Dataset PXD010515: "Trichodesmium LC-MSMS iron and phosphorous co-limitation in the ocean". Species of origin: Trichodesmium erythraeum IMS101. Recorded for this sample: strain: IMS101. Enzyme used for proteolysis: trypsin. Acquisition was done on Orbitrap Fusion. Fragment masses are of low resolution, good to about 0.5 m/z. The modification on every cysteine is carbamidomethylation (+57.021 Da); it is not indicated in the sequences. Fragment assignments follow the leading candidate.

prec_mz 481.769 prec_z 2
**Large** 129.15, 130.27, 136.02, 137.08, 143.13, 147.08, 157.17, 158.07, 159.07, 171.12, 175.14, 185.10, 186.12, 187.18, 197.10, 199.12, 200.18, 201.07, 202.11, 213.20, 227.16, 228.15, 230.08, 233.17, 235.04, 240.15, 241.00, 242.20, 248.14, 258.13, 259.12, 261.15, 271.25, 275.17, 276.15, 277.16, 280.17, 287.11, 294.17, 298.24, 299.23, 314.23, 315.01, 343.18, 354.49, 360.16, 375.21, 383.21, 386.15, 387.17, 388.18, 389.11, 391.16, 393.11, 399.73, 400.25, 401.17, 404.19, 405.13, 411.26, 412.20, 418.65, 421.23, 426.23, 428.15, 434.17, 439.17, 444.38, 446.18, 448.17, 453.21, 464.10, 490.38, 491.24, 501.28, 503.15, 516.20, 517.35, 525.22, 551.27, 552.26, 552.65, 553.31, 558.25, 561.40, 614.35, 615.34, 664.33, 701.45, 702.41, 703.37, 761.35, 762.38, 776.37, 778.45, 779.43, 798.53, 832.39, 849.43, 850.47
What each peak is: y1 (147.08) | y2 (276.15) | y3 (404.19) | y4 (551.27) | y5 (664.33) | y6 (778.45) | y7 (849.43) | b2 (185.10) | b3 (299.23) | b4 (412.20) | y1-H2O (129.15) | y3-H2O (386.15) | a2 (157.17) | a3 (271.25) | y4 iso1 (552.26) | y6 iso1 (779.43) | y7 iso1 (850.47)
Best match: LANIFQEK
Posterior probability: 0.99
Lower-ranked matches: none
Molecular formula: C44H71N11O13
Calculated mass: 961.5233 Da
Explained intensity: 28%
Precursor neutral mass: 961.523 Da
Order not fixed by the main ion series: none